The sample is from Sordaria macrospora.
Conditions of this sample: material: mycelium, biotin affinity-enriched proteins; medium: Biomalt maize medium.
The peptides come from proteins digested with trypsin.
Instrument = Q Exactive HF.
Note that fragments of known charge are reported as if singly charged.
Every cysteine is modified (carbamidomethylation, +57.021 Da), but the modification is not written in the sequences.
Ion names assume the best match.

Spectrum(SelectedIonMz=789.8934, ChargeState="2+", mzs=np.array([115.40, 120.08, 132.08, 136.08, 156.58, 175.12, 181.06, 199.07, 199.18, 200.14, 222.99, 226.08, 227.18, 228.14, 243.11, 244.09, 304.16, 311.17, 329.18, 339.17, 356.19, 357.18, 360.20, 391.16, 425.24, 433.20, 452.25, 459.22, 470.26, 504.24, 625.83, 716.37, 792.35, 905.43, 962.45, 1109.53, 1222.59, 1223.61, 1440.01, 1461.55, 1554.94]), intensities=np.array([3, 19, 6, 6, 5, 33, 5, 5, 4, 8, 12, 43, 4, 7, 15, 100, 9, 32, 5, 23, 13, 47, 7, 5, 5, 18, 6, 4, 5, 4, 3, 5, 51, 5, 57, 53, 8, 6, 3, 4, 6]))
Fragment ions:
* 175.12 = y1+ +R
* 304.16 = y2+ +E
* 433.20 = y3+ +E
* 792.35 = y6+ +PFD
* 905.43 = y7+ +L
* 962.45 = y8+ +G
* 1109.53 = y9+ +F
* 1222.59 = y10+ +L
* 244.09 = b2+ +EN
* 357.18 = b3+ +I
* 470.26 = b4+ +L
* 716.37 = y12-H2O++
* 226.08 = b2-H2O+
* 339.17 = b3-H2O+
* 452.25 = b4-H2O+
* 329.18 = a3+
* 199.18 = internal IL-CO
* 200.14 = internal NI-CO
* 227.18 = internal IL
* 228.14 = internal NI
* 120.08 = F immonium
Rank 1: ENILFGLPFDEER, very strong, 99%
Mods: none
Formula: C72H107N17O23
Calculated monoisotopic mass: 1577.7726 Da
Precursor mass error: -0.2 ppm
Bonds covered: 9 of 12
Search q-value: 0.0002
Source protein: Uncharacterized protein (SMACR_01630, A0A8S8ZWR4)
Protein positions: 728-740
Organism: Sordaria macrospora
Precursor neutral mass: 1577.772 Da
Stretches of unproven order: E1-N2, P8-D10